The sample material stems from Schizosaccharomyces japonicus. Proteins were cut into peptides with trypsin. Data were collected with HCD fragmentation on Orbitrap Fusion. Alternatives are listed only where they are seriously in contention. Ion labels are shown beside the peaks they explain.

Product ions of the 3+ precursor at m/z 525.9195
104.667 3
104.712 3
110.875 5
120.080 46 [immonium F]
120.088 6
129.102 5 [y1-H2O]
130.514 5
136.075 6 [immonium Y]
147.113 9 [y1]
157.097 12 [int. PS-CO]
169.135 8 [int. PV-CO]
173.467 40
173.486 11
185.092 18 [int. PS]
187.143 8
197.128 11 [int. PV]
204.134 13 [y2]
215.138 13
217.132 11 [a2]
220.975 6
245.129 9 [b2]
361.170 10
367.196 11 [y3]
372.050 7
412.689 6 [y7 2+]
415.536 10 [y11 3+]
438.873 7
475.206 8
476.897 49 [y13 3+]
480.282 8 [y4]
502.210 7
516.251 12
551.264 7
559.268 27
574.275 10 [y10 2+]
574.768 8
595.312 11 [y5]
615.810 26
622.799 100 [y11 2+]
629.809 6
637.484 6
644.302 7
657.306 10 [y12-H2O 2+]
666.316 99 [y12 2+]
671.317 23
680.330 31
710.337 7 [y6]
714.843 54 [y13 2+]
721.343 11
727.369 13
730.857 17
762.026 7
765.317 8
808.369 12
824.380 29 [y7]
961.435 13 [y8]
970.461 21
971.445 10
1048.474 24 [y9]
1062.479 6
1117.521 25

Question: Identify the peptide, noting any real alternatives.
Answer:
- FPSPVSHNDDLYGK (very strong)